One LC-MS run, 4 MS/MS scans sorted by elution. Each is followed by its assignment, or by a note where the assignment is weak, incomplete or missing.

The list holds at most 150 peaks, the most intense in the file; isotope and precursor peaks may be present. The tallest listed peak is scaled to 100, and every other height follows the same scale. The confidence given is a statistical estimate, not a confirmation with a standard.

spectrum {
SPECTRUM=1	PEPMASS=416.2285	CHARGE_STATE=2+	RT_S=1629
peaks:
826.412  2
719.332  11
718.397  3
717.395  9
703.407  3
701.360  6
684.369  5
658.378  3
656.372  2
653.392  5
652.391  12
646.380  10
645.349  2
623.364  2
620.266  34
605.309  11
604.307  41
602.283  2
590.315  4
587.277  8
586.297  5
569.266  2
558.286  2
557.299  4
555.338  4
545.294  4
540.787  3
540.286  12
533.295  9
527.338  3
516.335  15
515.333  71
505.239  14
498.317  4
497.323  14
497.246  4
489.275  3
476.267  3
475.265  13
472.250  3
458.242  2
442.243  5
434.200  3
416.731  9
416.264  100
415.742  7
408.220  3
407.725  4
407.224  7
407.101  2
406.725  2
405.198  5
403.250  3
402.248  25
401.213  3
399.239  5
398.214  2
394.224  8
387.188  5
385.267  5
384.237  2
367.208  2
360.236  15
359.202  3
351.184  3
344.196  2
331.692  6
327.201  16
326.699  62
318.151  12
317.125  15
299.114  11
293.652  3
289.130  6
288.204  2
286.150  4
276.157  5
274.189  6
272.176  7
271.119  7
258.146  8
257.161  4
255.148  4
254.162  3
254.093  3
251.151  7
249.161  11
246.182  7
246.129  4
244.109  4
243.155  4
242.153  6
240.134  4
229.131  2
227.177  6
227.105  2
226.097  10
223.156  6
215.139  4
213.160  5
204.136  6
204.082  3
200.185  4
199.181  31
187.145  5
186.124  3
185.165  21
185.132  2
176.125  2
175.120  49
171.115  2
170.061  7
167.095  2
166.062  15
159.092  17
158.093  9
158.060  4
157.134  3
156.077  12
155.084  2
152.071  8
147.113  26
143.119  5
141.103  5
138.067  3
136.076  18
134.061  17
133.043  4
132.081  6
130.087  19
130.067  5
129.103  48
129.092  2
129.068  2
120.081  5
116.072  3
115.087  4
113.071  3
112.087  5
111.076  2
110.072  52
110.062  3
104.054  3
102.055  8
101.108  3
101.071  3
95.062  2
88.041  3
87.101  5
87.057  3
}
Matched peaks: 175.120 = y1 | 288.204 = y2 | 402.248 = y3 | 515.333 = y4 | 646.380 = y5 | 717.395 = y6 | 359.202 = y6 2+ | 317.125 = b3 | 384.237 = y3-H2O | 497.323 = y4-H2O | 299.114 = b3-H2O | 87.057 = a1 | 158.093 = a2 | 289.130 = a3 | 407.224 = precursor-H2O 2+ | 104.054 = imm. M | 112.087 = imm. R-NH3 | 176.125 = y1 iso1 | 403.250 = y3 iso1 | 407.725 = precursor-H2O 2+ iso1 | 516.335 = y4 iso1 | 718.397 = y6 iso1
Ranking:
- NAMLNIR (confidence 70%)
- something unlisted (confidence 30%)

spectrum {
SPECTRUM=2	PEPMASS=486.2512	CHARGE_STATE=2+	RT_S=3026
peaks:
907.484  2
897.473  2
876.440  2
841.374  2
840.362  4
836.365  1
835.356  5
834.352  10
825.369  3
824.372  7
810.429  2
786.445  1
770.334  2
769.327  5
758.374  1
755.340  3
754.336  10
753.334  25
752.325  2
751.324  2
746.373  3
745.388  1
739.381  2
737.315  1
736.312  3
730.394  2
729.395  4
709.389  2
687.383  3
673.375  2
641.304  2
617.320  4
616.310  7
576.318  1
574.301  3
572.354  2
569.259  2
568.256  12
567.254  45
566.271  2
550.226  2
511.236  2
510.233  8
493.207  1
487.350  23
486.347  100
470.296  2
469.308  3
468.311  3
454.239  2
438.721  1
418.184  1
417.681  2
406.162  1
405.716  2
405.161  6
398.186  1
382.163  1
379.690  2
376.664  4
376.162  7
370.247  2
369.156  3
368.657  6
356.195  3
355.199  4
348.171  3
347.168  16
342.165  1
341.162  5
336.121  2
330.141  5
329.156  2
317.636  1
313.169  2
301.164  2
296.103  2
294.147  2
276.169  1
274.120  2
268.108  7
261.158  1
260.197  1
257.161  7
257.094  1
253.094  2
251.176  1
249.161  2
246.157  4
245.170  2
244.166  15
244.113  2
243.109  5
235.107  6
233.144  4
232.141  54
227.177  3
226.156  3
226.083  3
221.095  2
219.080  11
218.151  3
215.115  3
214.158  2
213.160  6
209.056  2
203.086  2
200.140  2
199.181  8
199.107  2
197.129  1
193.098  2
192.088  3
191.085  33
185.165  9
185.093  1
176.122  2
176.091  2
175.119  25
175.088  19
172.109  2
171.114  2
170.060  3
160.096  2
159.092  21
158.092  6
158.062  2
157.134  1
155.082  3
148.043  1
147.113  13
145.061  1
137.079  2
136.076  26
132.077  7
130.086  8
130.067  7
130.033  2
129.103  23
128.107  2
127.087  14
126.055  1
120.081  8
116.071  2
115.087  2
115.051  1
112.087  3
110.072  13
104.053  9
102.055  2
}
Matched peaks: 147.113 = y1 | 244.166 = y2 | 616.310 = y5 | 729.395 = y6 | 243.109 = b2 | 356.195 = b3 | 129.103 = y1-H2O | 130.086 = y1-NH3 | 226.156 = y2-H2O | 355.199 = y3-H2O | 226.083 = b2-NH3 | 215.115 = a2 | 102.055 = imm. E | 159.092 = imm. W | 160.096 = imm. W iso1 | 245.170 = y2 iso1 | 730.394 = y6 iso1
Ranking:
- NQIGWEPK (confidence 25%)
- something unlisted (confidence 75%)

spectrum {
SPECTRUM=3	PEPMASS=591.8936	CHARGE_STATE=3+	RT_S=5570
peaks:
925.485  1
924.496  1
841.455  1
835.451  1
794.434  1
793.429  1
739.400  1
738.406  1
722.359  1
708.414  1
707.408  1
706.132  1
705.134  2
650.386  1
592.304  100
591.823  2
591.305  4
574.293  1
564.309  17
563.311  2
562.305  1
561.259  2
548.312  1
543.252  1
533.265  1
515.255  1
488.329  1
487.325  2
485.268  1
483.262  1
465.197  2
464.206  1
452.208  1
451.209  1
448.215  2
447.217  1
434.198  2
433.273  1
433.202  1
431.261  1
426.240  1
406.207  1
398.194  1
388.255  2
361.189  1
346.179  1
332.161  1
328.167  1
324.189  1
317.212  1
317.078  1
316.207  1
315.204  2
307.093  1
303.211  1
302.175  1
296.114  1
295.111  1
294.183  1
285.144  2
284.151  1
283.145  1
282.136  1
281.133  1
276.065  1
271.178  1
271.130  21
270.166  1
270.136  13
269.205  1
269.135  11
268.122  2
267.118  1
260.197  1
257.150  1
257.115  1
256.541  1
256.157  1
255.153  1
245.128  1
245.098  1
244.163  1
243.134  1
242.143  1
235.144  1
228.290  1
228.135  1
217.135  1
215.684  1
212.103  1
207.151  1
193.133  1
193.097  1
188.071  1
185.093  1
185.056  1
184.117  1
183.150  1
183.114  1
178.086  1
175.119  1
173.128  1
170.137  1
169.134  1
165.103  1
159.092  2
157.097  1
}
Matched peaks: none made
Ranking: unknown

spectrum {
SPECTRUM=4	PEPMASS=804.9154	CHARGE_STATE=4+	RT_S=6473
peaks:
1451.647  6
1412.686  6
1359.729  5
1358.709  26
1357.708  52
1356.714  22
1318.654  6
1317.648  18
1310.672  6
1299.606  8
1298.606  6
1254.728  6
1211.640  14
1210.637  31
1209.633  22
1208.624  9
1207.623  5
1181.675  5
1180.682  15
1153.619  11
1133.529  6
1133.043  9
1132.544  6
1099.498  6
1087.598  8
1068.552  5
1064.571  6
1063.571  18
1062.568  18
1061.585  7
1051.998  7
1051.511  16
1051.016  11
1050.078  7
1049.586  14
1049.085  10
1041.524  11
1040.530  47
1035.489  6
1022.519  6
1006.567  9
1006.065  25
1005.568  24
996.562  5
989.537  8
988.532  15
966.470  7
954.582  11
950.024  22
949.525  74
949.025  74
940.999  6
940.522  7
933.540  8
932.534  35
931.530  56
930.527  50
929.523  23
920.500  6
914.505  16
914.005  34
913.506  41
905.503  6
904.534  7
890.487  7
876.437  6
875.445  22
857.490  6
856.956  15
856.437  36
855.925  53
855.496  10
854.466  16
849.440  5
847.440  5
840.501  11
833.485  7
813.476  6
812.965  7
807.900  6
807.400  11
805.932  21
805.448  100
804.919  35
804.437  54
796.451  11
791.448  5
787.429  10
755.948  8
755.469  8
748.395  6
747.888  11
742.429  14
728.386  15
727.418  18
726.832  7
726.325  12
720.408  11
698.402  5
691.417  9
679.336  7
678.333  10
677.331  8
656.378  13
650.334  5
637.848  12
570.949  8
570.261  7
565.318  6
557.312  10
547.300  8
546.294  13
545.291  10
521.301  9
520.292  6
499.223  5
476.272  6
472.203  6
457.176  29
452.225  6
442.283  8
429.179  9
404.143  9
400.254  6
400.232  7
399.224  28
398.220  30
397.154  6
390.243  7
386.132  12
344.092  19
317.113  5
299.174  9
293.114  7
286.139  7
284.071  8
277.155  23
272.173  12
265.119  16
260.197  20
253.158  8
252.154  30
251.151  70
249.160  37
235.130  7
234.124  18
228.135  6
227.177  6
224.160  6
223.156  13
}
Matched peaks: none made
Ranking: not identified

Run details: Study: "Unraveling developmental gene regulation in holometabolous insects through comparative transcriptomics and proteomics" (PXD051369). Sample from Bombyx mori. Sample conditions: material: whole animal; time: pupa, day 3 post-pupation; stage: pupa. Proteolysis: trypsin. Acquired on Orbitrap Exploris 480 with HCD.